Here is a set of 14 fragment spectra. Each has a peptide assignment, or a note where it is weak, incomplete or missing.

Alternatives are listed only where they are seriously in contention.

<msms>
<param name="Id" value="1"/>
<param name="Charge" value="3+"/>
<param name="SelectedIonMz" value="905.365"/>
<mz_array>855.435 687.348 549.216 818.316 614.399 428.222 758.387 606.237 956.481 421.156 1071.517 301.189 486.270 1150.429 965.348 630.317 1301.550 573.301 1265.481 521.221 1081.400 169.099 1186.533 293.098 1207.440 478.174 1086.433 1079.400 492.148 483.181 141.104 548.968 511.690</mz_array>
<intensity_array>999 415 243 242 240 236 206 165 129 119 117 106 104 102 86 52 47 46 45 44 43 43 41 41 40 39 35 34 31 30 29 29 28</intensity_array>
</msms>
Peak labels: 301.189 -> y3 +GPK, 486.270 -> y6 +GGA, 573.301 -> y7 +S, 630.317 -> y8 +G, 687.348 -> y9 +G, 758.387 -> y10 +A, 855.435 -> y11 +P, 428.222 -> y11++, 956.481 -> y12 +T, 1071.517 -> y13 +D, 1186.533 -> y14 +D, 1301.550 -> y15 +D, 293.098 -> b2-H2O, 421.156 -> b3-H2O, 478.174 -> b4-H2O, 549.216 -> b5-H2O, 606.237 -> b6-H2O, 818.316 -> b8-H2O, 965.348 -> b9-H2O, 1079.400 -> b11-H2O, 1150.429 -> b12-H2O, 1207.440 -> b13-H2O, 1265.481 -> b14-NH3, 141.104 -> internal PA-CO, 169.099 -> internal PA
What it could be:
- M(ox)YQGAGPDM(ox)GGAGGMDDDTPAGGSGGAGPK 0.55
- M(ox)YQGAGPDMGGAGGM(ox)DDDTPAGGSGGAGPK 0.35
The site of the modification is ambiguous.

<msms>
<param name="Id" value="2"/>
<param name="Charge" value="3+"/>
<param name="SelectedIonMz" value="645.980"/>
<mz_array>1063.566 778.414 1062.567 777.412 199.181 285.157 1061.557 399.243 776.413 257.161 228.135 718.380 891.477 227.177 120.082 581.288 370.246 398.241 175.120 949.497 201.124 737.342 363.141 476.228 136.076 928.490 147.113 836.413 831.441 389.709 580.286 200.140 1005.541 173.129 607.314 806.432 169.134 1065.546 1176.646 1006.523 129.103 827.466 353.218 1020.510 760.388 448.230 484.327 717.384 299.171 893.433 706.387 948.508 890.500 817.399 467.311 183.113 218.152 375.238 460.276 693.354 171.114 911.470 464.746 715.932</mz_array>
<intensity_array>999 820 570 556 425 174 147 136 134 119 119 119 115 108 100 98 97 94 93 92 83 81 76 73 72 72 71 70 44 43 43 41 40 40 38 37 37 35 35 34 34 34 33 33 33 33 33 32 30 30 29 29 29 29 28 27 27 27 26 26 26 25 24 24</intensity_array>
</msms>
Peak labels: 147.113 -> y1 +K, 218.152 -> y2 +A, 460.276 -> y4 +EL, 607.314 -> y5 +M(ox), 706.387 -> y6 +V, 777.412 -> y7 +A, 891.477 -> y8 +N, 228.135 -> b2 +VQ, 299.171 -> b3 +A, 129.103 -> y1-H2O, 201.124 -> y2-NH3, 760.388 -> y7-NH3, 827.466 -> y8-CH4SO, 200.140 -> a2
What it could be:
- VQAC(cam)TQEEVNAVM(ox)ELAK 0.99
Molecular formula: C79H134N22O30S2
Bonds covered: 9 of 16

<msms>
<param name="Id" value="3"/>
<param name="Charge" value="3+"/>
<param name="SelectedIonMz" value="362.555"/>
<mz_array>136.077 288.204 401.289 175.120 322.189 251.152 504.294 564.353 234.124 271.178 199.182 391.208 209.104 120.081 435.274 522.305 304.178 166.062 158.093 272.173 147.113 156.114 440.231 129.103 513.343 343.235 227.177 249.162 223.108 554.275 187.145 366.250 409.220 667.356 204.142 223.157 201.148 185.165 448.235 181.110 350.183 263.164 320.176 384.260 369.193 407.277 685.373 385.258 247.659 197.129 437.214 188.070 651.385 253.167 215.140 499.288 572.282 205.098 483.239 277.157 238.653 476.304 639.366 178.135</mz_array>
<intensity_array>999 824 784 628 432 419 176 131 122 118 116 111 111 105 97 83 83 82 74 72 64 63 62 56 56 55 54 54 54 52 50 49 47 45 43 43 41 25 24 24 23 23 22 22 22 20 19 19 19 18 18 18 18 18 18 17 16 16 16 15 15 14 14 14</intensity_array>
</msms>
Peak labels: 175.120 -> y1 +R, 288.204 -> y2 +I, 401.289 -> y3 +L, 201.148 -> y3++, 564.353 -> y4 +Y, 651.385 -> y5 +S, 251.152 -> b2 +LH, 322.189 -> b3 +A, 435.274 -> b4 +L, 522.305 -> b5 +S, 685.373 -> b6 +Y, 158.093 -> y1-NH3, 271.178 -> y2-NH3, 384.260 -> y3-NH3, 304.178 -> b3-H2O, 504.294 -> b5-H2O, 667.356 -> b6-H2O, 223.157 -> a2, 407.277 -> a4, 181.110 -> internal HA-CO, 199.182 -> internal LI-CO, 209.104 -> internal HA, 227.177 -> internal LI, 249.162 -> internal YL-CO, 277.157 -> internal YL, 409.220 -> internal HALS, 136.077 -> immonium Y
What it could be:
- LHALSYLIR 0.99
Molecular formula: C51H84N14O12
Bonds covered: 7 of 8

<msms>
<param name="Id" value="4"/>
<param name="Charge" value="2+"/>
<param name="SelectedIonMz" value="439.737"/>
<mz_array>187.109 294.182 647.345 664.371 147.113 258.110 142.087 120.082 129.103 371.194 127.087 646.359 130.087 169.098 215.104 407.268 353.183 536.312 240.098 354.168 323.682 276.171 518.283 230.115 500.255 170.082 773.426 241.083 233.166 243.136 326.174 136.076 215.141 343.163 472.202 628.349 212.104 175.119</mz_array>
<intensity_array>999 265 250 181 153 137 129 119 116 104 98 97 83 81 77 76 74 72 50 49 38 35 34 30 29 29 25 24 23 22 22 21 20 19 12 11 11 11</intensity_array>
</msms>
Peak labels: 147.113 -> y1 +K, 294.182 -> y2 +F, 407.268 -> y3 +I, 536.312 -> y4 +E, 664.371 -> y5 +Q, 215.104 -> b2 +DV, 343.163 -> b3 +Q, 472.202 -> b4 +E, 129.103 -> y1-H2O, 130.087 -> y1-NH3, 276.171 -> y2-H2O, 646.359 -> y5-H2O, 647.345 -> y5-NH3, 323.682 -> y5-H2O++, 187.109 -> a2, 215.141 -> internal EI-CO, 230.115 -> internal QE-CO, 240.098 -> internal QE-H2O, 243.136 -> internal EI, 258.110 -> internal QE, 353.183 -> internal QEI-H2O, 371.194 -> internal QEI, 120.082 -> immonium F
What it could be:
- DVQEIFK 0.99
Molecular formula: C40H63N9O13
Bonds covered: 5 of 6

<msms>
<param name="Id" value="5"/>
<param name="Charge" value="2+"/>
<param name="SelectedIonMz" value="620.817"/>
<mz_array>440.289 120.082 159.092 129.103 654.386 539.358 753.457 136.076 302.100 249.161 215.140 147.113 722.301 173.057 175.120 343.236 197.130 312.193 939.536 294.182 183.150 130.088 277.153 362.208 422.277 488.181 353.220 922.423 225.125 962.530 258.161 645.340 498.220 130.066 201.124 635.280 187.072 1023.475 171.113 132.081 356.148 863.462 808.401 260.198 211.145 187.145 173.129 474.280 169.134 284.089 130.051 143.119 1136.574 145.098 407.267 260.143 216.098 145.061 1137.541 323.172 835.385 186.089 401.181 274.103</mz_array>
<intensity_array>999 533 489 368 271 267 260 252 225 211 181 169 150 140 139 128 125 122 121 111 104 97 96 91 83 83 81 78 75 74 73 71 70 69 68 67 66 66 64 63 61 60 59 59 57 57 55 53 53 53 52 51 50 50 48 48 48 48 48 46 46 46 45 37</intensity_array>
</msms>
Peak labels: 147.113 -> y1 +K, 343.236 -> y3 +PV, 440.289 -> y4 +P, 539.358 -> y5 +V, 654.386 -> y6 +D, 753.457 -> y7 +V, 939.536 -> y8 +W, 173.057 -> b2 +DG, 302.100 -> b3 +E, 488.181 -> b4 +W, 129.103 -> y1-H2O, 130.088 -> y1-NH3, 422.277 -> y4-H2O, 284.089 -> b3-H2O, 145.061 -> a2, 274.103 -> a3, 169.134 -> internal VP-CO, 187.072 -> internal GE, 197.130 -> internal VP, 294.182 -> internal VPP, 401.181 -> internal WVD, 159.092 -> immonium W
What it could be:
- DGEWVDVPPVK 0.99
Molecular formula: C57H85N13O18
Bonds covered: 8 of 10
Taxon: Arabidopsis thaliana

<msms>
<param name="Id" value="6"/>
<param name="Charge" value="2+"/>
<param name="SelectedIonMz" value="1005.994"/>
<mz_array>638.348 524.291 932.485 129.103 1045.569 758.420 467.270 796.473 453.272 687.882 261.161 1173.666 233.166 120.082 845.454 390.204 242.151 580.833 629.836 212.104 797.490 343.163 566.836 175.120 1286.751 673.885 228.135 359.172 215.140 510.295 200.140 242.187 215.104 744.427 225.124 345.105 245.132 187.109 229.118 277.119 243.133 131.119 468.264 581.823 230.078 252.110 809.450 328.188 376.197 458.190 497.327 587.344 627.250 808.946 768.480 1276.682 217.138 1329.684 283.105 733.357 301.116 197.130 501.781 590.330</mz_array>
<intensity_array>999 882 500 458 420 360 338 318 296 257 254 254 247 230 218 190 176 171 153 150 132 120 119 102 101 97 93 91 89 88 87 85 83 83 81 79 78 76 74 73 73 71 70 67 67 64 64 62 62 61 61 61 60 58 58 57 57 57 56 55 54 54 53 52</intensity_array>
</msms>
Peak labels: 627.250 -> y5, 261.161 -> b2 +LF, 390.204 -> b3 +E, 129.103 -> y1-H2O, 277.119 -> y2-NH3, 733.357 -> y7-CH4SO, 233.166 -> a2, 120.082 -> immonium F
What it could be:
- LFEIDPDGTILGLADM(ox)M(ox)K 0.60

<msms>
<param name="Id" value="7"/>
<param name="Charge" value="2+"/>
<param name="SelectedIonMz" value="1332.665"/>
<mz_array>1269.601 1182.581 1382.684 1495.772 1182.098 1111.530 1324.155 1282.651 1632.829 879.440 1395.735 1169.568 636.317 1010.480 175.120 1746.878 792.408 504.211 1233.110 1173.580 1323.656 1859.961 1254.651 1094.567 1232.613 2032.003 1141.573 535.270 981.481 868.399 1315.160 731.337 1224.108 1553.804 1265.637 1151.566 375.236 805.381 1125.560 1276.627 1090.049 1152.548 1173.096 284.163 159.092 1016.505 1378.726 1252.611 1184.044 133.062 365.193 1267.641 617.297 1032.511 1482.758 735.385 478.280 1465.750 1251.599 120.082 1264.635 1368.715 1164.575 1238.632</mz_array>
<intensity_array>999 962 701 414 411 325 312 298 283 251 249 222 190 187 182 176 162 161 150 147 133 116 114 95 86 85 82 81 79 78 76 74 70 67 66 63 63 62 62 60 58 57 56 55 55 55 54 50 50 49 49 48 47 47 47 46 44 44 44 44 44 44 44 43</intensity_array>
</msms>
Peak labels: 175.120 -> y1 +R, 375.236 -> y3 +SL, 535.270 -> y4 +C(cam), 636.317 -> y5 +T, 735.385 -> y6 +V, 792.408 -> y7 +G, 879.440 -> y8 +S, 1010.480 -> y9 +M, 1111.530 -> y10 +T, 1182.581 -> y11 +A, 1269.601 -> y12 +S, 1382.684 -> y13 +I, 1495.772 -> y14 +L, 1632.829 -> y15 +H, 1746.878 -> y16 +N, 1859.961 -> y17 +L, 2032.003 -> y19 +GD, 1016.505 -> y19++, 1090.049 -> y20++ +F, 1182.098 -> y22++ +PS, 1232.613 -> y23++ +T, 805.381 -> b8, 1032.511 -> b10 +LN, 1169.568 -> b11 +H, 1282.651 -> b12 +L, 1395.735 -> b13 +I, 1482.758 -> b14 +S, 1553.804 -> b15 +A, 1251.599 -> y12-H2O, 1173.580 -> y22-NH3++, 1224.108 -> y23-NH3++, 284.163 -> b3-H2O, 1151.566 -> b11-H2O, 1152.548 -> b11-NH3, 1264.635 -> b12-H2O, 1265.637 -> b12-NH3, 1465.750 -> b14-NH3, 1141.573 -> a11, 1254.651 -> a12, 1323.656 -> parent-H2O++, 1324.155 -> parent-NH3++, 365.193 -> internal LNH, 478.280 -> internal LNHL, 504.211 -> internal PSFGD, 617.297 -> internal PSFGDL, 120.082 -> immonium F, 1233.110 -> y23++ isotope, 1252.611 -> y12-H2O isotope
What it could be:
- LSTPSFGDLNHLISATMSGVTC(cam)SLR 0.99
Molecular formula: C113H186N32O38S2
Bonds covered: 20 of 24

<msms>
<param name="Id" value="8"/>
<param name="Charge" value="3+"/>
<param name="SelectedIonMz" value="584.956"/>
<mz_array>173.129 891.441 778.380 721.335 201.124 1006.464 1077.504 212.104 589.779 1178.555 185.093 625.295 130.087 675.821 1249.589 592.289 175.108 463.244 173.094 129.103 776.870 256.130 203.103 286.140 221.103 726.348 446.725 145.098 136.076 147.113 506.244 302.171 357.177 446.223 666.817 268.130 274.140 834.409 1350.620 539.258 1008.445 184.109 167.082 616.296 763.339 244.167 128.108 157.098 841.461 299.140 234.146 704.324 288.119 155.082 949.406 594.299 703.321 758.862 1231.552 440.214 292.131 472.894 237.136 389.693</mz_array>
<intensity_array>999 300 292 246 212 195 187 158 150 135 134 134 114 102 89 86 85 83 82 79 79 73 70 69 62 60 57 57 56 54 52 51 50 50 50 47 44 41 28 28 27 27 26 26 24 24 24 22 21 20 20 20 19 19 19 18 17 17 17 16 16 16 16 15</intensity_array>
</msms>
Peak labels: 147.113 -> y1 +K, 463.244 -> y3 +C(cam)R, 592.289 -> y4 +E, 721.335 -> y5 +E, 834.409 -> y6 +I, 891.441 -> y7 +G, 446.223 -> y7++, 1006.464 -> y8 +D, 1077.504 -> y9 +A, 539.258 -> y9++, 1178.555 -> y10 +T, 589.779 -> y10++, 1249.589 -> y11 +A, 625.295 -> y11++, 1350.620 -> y12 +T, 675.821 -> y12++, 726.348 -> y13++ +T, 776.870 -> y14++ +T, 201.124 -> b2 +SL, 302.171 -> b3 +T, 129.103 -> y1-H2O, 130.087 -> y1-NH3, 703.321 -> y5-H2O, 616.296 -> y11-H2O++, 666.817 -> y12-H2O++, 173.129 -> a2, 145.098 -> internal TA-CO, 155.082 -> internal TA-H2O, 173.094 -> internal TA, 175.108 -> internal TT-CO, 185.093 -> internal TT-H2O, 203.103 -> internal TT, 256.130 -> internal TTA-H2O, 274.140 -> internal TTA, 286.140 -> internal DGI, 288.119 -> internal TAD, 357.177 -> internal ADGI
What it could be:
- SLTTTATADGIEEC(cam)RK 0.99
Molecular formula: C70H121N21O29S
Bonds covered: 13 of 15
Taxon: Arabidopsis thaliana

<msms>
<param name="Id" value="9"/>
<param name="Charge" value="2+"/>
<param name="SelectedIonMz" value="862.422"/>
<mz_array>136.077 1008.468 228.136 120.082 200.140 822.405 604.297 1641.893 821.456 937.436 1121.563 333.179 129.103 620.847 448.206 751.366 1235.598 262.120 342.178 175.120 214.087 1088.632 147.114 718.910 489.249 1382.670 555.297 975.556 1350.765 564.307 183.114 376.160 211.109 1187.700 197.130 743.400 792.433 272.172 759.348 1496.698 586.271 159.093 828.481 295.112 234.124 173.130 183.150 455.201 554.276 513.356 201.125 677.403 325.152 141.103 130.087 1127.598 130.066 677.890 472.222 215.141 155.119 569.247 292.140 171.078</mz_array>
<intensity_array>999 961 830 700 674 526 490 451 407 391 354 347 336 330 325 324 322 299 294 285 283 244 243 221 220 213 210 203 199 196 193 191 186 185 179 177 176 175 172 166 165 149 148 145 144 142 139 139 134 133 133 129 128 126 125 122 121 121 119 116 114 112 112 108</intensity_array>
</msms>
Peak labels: 147.114 -> y1 +K, 333.179 -> y3 +GE, 448.206 -> y4 +D, 604.297 -> y6 +GV, 751.366 -> y7 +F, 822.405 -> y8 +A, 937.436 -> y9 +D, 1008.468 -> y10 +A, 1121.563 -> y11 +I, 1235.598 -> y12 +N, 1382.670 -> y13 +F, 1496.698 -> y14 +N, 228.136 -> b2 +NL, 342.178 -> b3 +N, 489.249 -> b4 +F, 129.103 -> y1-H2O, 130.087 -> y1-NH3, 211.109 -> b2-NH3, 325.152 -> b3-NH3, 472.222 -> b4-NH3, 586.271 -> b5-NH3, 200.140 -> a2, 234.124 -> internal NF-CO, 262.120 -> internal NF, 120.082 -> immonium F
What it could be:
- NLNFNIADAFGVDGEK 0.99
Molecular formula: C76H114N20O26
Bonds covered: 12 of 15

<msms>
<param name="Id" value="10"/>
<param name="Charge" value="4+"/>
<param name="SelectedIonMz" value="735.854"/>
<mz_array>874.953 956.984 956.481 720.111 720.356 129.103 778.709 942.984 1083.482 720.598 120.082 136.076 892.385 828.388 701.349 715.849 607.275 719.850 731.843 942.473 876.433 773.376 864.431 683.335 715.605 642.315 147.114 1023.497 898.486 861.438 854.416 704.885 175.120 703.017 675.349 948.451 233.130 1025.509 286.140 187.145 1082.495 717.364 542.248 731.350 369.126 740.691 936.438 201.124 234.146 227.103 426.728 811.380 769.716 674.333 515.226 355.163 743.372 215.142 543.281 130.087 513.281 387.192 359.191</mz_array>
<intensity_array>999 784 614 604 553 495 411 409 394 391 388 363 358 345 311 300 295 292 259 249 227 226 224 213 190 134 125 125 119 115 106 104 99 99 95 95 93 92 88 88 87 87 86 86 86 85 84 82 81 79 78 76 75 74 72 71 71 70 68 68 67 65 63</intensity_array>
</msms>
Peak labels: 147.114 -> y1 +K, 234.146 -> y2 +S, 607.275 -> y5 +PEM(ox), 892.385 -> y8 +GNN, 515.226 -> y9++ +H, 513.281 -> b4, 717.364 -> b6 +FG, 359.191 -> b6++, 864.431 -> b7 +F, 704.885 -> b11++, 874.953 -> b15++, 956.481 -> b16++ +Y, 740.691 -> b19+++ +HGN, 778.709 -> b20+++ +N, 129.103 -> y1-H2O, 130.087 -> y1-NH3, 543.281 -> y5-CH4SO, 828.388 -> y8-CH4SO, 719.850 -> parent-CH4SO++++, 731.350 -> parent-H2O++++, 120.082 -> immonium F, 136.076 -> immonium Y, 956.984 -> b16++ isotope
What it could be:
- RLENFGFIQFRPGGEYHGNNPEM(ox)SK 0.90
Molecular formula: C130H190N38O39S
Bonds covered: 11 of 24

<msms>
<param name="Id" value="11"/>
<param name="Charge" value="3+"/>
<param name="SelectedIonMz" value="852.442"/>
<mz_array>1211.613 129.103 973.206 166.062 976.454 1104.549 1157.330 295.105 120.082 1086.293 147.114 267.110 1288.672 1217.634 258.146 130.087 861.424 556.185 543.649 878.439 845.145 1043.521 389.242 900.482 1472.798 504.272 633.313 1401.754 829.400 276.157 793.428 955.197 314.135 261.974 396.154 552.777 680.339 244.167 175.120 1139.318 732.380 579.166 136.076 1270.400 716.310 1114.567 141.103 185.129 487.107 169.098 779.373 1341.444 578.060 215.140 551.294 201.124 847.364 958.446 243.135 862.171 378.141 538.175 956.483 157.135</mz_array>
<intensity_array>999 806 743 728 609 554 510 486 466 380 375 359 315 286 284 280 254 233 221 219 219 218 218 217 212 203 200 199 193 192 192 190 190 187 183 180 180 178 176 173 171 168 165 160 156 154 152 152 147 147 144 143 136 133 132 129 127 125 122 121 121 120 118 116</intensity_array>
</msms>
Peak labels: 175.120 -> y1 +R, 551.294 -> y4 +FTQ, 276.157 -> y4++, 680.339 -> y5 +E, 793.428 -> y6 +I, 956.483 -> y7 +Y, 1043.521 -> y8 +S, 1114.567 -> y9 +A, 1211.613 -> y10 +P, 900.482 -> b9, 120.082 -> immonium F, 136.076 -> immonium Y
What it could be:
- LPVTFADGVTETIPASYIEFTQR 0.90
Molecular formula: C117H179N27O37
Bonds covered: 9 of 22

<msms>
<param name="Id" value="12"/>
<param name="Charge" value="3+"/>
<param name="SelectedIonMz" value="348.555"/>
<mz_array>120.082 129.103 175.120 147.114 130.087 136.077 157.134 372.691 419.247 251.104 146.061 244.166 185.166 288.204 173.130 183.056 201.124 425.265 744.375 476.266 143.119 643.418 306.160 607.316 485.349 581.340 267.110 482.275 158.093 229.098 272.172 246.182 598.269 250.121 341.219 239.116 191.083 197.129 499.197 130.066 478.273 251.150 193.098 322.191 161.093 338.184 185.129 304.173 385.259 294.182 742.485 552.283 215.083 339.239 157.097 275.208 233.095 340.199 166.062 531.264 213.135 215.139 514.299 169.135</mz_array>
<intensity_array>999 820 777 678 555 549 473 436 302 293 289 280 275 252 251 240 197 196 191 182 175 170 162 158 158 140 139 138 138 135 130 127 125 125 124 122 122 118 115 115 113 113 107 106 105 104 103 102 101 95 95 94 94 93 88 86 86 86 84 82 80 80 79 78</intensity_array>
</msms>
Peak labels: 147.114 -> y1 +K, 275.208 -> y2 +K, 485.349 -> y4 +PL, 643.418 -> y6 +SA, 742.485 -> y7 +V, 129.103 -> y1-H2O, 130.087 -> y1-NH3, 161.093 -> a2
What it could be:
- TSLVSAPLKK 0.90
Molecular formula: C47H86N12O14
Bonds covered: 5 of 9

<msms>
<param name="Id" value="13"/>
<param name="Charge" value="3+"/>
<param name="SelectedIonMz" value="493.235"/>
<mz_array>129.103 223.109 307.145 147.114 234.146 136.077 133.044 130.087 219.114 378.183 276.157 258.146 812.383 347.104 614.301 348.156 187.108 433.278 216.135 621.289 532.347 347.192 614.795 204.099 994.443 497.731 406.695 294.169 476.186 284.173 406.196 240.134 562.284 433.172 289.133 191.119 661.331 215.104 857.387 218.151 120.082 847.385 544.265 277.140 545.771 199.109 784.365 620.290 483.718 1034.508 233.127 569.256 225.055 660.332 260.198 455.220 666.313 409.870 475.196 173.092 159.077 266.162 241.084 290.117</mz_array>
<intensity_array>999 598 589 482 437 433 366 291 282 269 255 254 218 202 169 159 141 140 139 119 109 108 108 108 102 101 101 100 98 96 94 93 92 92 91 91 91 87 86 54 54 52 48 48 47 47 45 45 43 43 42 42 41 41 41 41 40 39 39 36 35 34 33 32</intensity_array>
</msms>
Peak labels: 147.114 -> y1 +K, 234.146 -> y2 +S, 406.196 -> y4 +GD, 569.256 -> y5 +Y, 666.313 -> y6 +P, 545.771 -> y10++, 614.301 -> y11++ +H, 409.870 -> y11+++, 544.265 -> b4, 812.383 -> b7 +PGN, 406.695 -> b7++, 455.220 -> b8++ +P, 129.103 -> y1-H2O, 130.087 -> y1-NH3, 216.135 -> y2-H2O, 223.109 -> a2, 433.172 -> internal PYGD, 136.077 -> immonium Y
What it could be:
- SYHRPGNPYGDSK 0.99
Molecular formula: C64H92N20O21
Bonds covered: 8 of 12

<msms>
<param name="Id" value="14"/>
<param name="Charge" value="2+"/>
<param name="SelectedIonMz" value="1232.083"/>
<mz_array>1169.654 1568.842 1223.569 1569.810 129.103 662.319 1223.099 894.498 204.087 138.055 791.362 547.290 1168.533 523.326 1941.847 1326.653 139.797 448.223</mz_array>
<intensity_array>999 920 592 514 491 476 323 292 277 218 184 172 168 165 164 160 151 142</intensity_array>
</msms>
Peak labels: 523.326 -> y4, 894.498 -> y7 +LEE, 1326.653 -> y11, 448.223 -> b4, 547.290 -> b5 +V, 662.319 -> b6 +D, 791.362 -> b7 +E, 129.103 -> y1-H2O, 1223.569 -> parent-NH3++
What it could be:
- KGDFVDESSATTESDLEETFKK 0.90
Molecular formula: C105H163N25O43
Bonds covered: 7 of 21

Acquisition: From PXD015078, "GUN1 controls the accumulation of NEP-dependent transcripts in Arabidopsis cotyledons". Source organism: Arabidopsis thaliana. The proteins underwent trypsin digestion. Spectrometer: Q Exactive.